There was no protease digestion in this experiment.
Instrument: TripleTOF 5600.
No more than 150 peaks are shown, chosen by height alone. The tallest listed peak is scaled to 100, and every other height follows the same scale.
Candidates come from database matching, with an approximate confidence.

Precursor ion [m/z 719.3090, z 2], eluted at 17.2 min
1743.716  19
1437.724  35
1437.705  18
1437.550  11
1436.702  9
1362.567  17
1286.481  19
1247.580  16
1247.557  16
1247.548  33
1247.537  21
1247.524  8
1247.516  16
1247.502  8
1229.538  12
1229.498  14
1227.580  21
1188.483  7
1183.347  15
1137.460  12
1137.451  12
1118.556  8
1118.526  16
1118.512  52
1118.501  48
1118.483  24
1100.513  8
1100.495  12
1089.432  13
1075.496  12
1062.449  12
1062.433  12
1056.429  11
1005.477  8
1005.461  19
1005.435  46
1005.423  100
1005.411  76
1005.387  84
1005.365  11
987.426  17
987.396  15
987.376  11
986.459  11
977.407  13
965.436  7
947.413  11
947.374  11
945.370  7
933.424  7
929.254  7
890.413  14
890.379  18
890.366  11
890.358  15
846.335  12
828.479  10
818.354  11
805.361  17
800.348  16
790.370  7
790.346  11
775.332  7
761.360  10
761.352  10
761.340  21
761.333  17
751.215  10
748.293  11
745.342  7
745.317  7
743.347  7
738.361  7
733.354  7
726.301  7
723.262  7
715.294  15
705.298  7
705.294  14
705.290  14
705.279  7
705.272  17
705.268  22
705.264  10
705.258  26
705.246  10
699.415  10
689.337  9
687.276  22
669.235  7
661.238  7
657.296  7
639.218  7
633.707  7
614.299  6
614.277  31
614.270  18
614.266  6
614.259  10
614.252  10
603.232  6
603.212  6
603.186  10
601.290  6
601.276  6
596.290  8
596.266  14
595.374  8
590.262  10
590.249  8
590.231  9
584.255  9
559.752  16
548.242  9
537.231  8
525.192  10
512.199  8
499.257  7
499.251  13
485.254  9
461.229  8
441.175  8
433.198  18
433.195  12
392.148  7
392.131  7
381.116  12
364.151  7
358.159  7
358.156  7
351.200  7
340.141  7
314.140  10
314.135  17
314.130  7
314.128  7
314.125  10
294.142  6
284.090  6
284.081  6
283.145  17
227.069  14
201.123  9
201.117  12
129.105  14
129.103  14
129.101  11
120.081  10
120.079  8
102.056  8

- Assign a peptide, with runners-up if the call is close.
  1. DGKPTDFEDLEDG, probability 99%

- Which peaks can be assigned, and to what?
  imm(E): 102.06
imm(F): 120.08
b3-H2O: 283.15
PTD internal: 314.14
EDL internal: 358.16
TDF internal: 364.15
DFE internal: 392.15
y4: 433.20
b5: 499.25
b10^2: 559.75
PTDFE internal: 590.25
b6-H2O: 596.27
b6: 614.28
PTDFED internal: 705.27
a7: 733.35
b7-H2O: 743.35
b7: 761.35
b8: 890.38
b9-H2O: 987.40
b9: 1005.41
b10-H2O: 1100.50
b10: 1118.50
y10: 1137.46
b11-H2O: 1229.54
b11: 1247.55
b12: 1362.57